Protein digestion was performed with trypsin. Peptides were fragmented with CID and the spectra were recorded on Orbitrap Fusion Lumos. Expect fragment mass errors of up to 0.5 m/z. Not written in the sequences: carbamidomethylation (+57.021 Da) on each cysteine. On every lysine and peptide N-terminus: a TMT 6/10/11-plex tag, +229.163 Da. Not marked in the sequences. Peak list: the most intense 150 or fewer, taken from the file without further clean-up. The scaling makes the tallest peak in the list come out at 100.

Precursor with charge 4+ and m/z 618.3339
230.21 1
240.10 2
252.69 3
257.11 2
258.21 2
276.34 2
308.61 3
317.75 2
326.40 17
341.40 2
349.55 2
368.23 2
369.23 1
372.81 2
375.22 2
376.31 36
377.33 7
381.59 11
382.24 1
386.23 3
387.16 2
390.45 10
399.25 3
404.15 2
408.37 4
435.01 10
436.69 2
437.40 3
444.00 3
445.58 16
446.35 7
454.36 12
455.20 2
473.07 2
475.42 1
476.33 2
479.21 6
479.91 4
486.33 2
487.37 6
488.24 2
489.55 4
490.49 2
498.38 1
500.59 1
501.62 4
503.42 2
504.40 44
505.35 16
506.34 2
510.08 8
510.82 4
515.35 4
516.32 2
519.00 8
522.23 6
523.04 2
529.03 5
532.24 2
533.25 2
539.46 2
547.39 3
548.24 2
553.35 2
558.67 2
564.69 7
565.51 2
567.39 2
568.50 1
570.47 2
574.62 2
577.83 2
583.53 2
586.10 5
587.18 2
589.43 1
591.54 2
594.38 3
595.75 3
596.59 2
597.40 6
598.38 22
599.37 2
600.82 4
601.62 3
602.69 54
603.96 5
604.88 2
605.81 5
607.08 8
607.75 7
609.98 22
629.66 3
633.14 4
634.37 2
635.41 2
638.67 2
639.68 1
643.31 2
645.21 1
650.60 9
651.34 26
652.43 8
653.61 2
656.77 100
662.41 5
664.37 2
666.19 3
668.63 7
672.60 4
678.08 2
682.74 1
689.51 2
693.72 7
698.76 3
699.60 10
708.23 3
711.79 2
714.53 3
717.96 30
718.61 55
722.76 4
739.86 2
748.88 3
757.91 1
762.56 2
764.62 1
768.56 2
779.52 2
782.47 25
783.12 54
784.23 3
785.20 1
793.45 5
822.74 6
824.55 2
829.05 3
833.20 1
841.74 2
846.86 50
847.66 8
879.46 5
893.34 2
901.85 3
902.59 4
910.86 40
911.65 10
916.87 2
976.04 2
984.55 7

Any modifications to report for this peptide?
Yes - oxidation on M16.

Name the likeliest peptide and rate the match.
QEQVTAAVAHAVEQQM(+15.99)QK
Posterior probability: 0.99

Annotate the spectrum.
ion	m/z
b14++	846.86
y2	504.40
b15++	910.86
y1	376.31
b12++	717.96
y3	651.34
b13++	782.47
b3-NH3	598.38
y3++	326.40
y2 M+1	505.35
y5++	454.36
y4++	390.45
y6++	519.00
y3 M+1	652.43
y1 M+1	377.33
b4	714.53
b3-NH3 M+1	599.37

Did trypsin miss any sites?
Count: 0.

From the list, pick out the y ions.
y1, y2, y3, y4, y5 and y6.

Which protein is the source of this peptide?
Calcium homeostasis endoplasmic reticulum protein (CHERP, Q8IWX8), residues 128 to 145.

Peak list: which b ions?
b4, b12, b13, b14 and b15.